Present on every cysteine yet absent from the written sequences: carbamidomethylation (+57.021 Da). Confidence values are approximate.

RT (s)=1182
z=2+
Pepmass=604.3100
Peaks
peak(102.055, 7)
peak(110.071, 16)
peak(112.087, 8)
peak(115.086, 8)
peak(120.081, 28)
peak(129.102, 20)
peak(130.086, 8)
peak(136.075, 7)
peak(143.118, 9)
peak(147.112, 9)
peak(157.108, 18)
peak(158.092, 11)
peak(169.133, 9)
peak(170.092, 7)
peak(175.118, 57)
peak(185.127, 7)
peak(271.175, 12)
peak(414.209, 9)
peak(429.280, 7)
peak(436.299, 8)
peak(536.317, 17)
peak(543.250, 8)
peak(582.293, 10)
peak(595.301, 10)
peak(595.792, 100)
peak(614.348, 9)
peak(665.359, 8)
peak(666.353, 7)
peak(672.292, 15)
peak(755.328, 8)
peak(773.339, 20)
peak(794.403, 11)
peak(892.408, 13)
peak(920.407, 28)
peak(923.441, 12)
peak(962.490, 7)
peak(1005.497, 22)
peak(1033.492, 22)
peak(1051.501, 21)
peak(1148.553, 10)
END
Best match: RQEEETFLR
How sure: 0.90
PTMs: none | Formula: C51H82N16O18 | Explained intensity: 75%
Fragment annotation: 595.792 [prec-NH3++], 175.118 [y1+], 120.081 [immonium F], 920.407 [b7+], 1033.492 [b8+], 1005.497 [a8+], 1051.501 [y8+], 773.339 [b6+], 157.108 [y1-H2O+], 536.317 [y4+], 672.292 [b5+], 892.408 [a7+], 271.175 [y2-NH3+], 923.441 [y7+], 794.403 [y6+], 158.092 [y1-NH3+], 595.301 [prec-H2O++], 414.209 [b3+], 665.359 [y5+], 112.087 [immonium R-NH3], 755.328 [b6-H2O+], 543.250 [b4+], 102.055 [immonium E]

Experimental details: Sampled organism(s): Homo sapiens. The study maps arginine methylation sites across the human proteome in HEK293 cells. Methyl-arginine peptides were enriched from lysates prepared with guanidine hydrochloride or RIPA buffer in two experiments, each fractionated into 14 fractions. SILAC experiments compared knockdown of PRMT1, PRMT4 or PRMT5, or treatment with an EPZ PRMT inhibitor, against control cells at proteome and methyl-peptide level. The sample: strain: HEK293; material: cells; extract: total proteome; method: SILAC labelling; fraction: 07. The proteins were cleaved with trypsin. Fragmentation: HCD.